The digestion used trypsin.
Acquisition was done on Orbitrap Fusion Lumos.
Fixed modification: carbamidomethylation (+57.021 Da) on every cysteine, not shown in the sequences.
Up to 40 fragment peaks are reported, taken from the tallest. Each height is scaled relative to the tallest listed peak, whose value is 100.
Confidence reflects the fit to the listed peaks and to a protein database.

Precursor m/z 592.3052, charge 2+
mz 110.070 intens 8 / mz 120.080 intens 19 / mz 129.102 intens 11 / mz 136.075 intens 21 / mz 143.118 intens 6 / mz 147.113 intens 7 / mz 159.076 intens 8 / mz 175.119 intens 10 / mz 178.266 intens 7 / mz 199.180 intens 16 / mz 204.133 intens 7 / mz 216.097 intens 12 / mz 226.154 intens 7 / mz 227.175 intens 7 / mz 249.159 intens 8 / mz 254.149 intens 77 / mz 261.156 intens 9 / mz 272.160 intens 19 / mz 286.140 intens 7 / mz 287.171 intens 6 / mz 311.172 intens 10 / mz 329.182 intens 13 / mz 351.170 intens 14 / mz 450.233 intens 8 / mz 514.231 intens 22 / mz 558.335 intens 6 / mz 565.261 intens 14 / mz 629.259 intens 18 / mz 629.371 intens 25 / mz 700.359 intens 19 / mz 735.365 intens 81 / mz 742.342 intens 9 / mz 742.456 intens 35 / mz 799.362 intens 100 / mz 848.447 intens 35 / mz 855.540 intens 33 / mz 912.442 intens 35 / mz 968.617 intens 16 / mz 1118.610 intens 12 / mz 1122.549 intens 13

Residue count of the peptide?
It has 11 residues.

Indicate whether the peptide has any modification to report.
Yes. Present: oxidation on M9.

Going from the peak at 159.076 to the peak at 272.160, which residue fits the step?
Peak-to-peak difference 113.084; matches leucine or isoleucine (L/I), residue mass 113.084.

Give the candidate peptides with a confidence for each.
GTLLGLDYM[Oxidation]GK, high

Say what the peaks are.
799.362 -> y(7), 735.365 -> y(7)-CH4SO, 254.149 -> b(3)-H2O, 912.442 -> y(8), 848.447 -> y(8)-CH4SO, 514.231 -> y(4), 136.075 -> imm. Y, 272.160 -> b(3), 629.259 -> y(5), 199.180 -> LL-CO internal, 565.261 -> y(5)-CH4SO, 351.170 -> y(3), 129.102 -> y(1)-H2O, 742.342 -> y(6), 159.076 -> b(2), 450.233 -> y(4)-CH4SO, 147.113 -> y(1), 286.140 -> GLD internal, 227.175 -> LL internal, 204.133 -> y(2), 287.171 -> y(3)-CH4SO
Probably mixed in: NTLLIAALQAR, 2+, precursor 592.36. Ions: 175.119 -> y(1), 216.097 -> b(2), 329.182 -> b(3), 558.335 -> y(5), 629.371 -> y(6), 742.456 -> y(7), 855.540 -> y(8), 968.617 -> y(9)